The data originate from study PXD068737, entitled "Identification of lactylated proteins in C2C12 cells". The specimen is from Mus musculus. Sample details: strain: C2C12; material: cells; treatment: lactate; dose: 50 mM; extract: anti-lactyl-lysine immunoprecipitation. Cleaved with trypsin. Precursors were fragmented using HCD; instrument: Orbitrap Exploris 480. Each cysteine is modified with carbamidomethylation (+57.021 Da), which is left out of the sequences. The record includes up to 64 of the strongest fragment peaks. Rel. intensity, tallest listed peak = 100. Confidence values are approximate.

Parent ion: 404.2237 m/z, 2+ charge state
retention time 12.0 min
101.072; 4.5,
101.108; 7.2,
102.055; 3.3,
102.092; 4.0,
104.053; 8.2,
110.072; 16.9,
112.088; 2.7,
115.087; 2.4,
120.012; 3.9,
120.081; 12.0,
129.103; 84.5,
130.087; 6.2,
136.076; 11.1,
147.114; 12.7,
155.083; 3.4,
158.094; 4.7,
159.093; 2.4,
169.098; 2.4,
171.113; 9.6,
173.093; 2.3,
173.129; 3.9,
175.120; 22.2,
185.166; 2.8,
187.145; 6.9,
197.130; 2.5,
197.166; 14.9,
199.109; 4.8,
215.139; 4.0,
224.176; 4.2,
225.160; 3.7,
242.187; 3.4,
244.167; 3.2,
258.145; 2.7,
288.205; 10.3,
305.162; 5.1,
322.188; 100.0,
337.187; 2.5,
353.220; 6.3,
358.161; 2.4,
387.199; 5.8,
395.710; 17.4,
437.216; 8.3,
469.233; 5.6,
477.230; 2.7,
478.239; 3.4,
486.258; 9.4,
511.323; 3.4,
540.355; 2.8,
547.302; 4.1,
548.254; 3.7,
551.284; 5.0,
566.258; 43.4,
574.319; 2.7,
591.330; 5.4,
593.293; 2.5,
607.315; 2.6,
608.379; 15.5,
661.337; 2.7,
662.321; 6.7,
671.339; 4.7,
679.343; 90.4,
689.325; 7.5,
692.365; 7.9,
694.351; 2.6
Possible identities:
1. VSAIDFR - 40%
2. TVGIDFR - 20%
3. something unlisted - 40%
The evidence is split between these peptides.
Fragment assignments for the first candidate: 112.088 -> immonium R-NH3, 120.081 -> immonium F, 158.094 -> y1-NH3, 169.098 -> b2-H2O, 175.120 -> y1, 258.145 -> b3, 305.162 -> y2-NH3, 322.188 -> y2, 353.220 -> b4-H2O, 395.710 -> precursor-NH3²⁺, 437.216 -> y3, 486.258 -> b5